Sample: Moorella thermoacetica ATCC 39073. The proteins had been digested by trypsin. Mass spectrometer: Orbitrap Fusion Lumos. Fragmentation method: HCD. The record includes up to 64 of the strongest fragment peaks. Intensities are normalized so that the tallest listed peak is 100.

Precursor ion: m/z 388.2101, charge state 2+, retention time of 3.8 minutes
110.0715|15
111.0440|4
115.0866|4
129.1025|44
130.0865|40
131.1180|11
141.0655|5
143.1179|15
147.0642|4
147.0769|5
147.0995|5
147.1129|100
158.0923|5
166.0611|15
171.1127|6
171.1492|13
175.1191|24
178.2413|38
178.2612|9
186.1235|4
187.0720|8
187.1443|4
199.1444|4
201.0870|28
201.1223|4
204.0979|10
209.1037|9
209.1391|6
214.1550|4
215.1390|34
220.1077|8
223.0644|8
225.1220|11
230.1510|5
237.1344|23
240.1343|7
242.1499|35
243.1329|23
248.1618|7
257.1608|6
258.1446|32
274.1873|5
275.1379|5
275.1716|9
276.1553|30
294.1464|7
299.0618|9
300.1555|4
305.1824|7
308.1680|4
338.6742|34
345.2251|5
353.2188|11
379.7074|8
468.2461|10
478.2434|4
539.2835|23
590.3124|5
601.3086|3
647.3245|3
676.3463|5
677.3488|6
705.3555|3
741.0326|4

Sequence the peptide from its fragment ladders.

The uncharged mass of the precursor at m/z 388.2101 (2+) is 774.406 Da.

y series read C-terminus first; origin at water plus a proton (19.018):
y1 147.1129: +128.0951 = K
y2 248.1618: +101.0489 = T
y3 305.1824: +57.0206 = G
y4 468.2461: +163.0637 = Y
y5 539.2835: +71.0374 = A
y6 676.3463: +137.0628 = H
Mass difference, last y ion to MH+: 99.07 = V

b-ion ladder, read starting at the N-terminus, from a single proton (1.007):
b2 237.1344: +236.1271 = tentatively H + V, order unknown
b3 308.1680: +71.0336 = A

Matched peptide: VHAYGTK. Calculated mass: 774.402 Da.

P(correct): 99%
Ions assigned: 110.0715 = imm H, 129.1025 = y1-H2O, 130.0865 = y1-NH3, 147.1129 = y1, 209.1391 = a2, 230.1510 = y2-H2O, 237.1344 = b2, 248.1618 = y2, 305.1824 = y3, 308.1680 = b3, 338.6742 = y6^2, 468.2461 = y4, 539.2835 = y5, 676.3463 = y6